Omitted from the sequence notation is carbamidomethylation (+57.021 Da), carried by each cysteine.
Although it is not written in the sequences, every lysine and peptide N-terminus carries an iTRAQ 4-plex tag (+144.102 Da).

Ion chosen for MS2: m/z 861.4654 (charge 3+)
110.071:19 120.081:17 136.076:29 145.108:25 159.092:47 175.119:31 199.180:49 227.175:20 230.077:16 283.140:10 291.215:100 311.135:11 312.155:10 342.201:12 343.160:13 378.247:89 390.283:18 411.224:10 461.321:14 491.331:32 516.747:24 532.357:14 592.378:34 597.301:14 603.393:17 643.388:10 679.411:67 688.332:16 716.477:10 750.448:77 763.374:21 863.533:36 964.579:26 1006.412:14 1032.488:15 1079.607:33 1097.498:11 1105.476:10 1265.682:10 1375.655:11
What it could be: {"VWSRDEDITEYQSILAAAVK": "90%"}
Modified residues: only the fixed ones
Formula: C110[13C]6H184N28[15N]2O36
Calculated monoisotopic mass: 2581.3632 Da
Explained intensity: 33%
Backbone bonds with an ion: 8 of 19
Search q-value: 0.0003
Source protein: Glutathione S-transferase kappa 1 (Gstk1, Q9DCM2)
Protein positions: 125-144
Protein's organism: Mus musculus
Assignments: 291.215 [y_1], 159.092 [immonium W], 136.076 [immonium Y], 145.108 [tag ion], 516.747 [b_7++], 390.283 [y_2], 603.393 [y_5], 688.332 [b_10++], 1032.488 [b_7], 532.357 [y_4], 461.321 [y_3], 1375.655 [b_10], 716.477 [y_6]

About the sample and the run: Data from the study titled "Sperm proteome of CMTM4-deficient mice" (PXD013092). Organism of origin: Mus musculus. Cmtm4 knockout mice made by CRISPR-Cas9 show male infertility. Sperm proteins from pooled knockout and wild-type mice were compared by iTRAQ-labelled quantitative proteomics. Sample details: material: sperm; itraq mix: Cmtm4 knockout and wild type. Enzyme used for proteolysis: trypsin. MS/MS acquired on Q Exactive.